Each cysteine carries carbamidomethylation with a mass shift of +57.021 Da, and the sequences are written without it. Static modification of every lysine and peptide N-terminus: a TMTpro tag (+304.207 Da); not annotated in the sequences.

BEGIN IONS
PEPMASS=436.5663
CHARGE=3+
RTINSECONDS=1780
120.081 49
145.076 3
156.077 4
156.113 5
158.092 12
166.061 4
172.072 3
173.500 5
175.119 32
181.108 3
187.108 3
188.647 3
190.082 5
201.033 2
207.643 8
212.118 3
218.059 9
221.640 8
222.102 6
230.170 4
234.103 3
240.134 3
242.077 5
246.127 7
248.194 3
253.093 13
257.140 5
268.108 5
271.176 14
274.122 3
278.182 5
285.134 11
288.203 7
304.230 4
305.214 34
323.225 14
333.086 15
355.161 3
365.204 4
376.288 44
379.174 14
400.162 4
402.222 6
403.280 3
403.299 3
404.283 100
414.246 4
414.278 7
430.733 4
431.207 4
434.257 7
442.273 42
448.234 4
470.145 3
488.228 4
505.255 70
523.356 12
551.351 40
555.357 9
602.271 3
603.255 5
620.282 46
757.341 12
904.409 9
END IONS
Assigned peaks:
| m/z | ion |
|---|---|
| 175.119 | y1 +R |
| 288.203 | y2 +L |
| 448.234 | y3 +C |
| 505.255 | y4 +G |
| 620.282 | y5 +D |
| 757.341 | y6 +H |
| 379.174 | y6^2+ |
| 904.409 | y7 +F |
| 404.283 | b1 +V |
| 551.351 | b2 +F |
| 402.222 | b4^2+ +HD |
| 430.733 | b5^2+ +G |
| 158.092 | y1-NH3 |
| 271.176 | y2-NH3 |
| 431.207 | y3-NH3 |
| 488.228 | y4-NH3 |
| 602.271 | y5-H2O |
| 603.255 | y5-NH3 |
| 376.288 | a1 |
| 523.356 | a2 |
| 218.059 | GC internal |
| 246.127 | CL-CO internal |
| 253.093 | HD internal |
| 257.140 | FH-CO internal |
| 274.122 | CL internal |
| 285.134 | FH internal |
| 333.086 | DGC internal |
| 400.162 | FHD internal |
| 470.145 | HDGC internal |
| 120.081 | imm. F |
| 305.214 | tag ion |
Shortlist:
* VFHDGCLR 0.99
Mods: only the fixed ones
Chemical formula: C51[13C]7H91N15[15N]2O15S
Calculated mass: 1306.6777 Da
Precursor mass error: -0.5 ppm
Matched intensity: 75%
Bond coverage: 7 of 7
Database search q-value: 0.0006
Protein match: PHD finger protein 24 (Phf24, A0A8I6GMB9)
Location: 153-160
Species: Rattus norvegicus
Order not shown by the fragments: none

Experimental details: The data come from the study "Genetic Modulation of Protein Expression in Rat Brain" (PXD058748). The origin of the sample is Rattus norvegicus. Sample details: material: whole brain. Enzyme: trypsin. Run on Orbitrap Fusion, fragmented with HCD.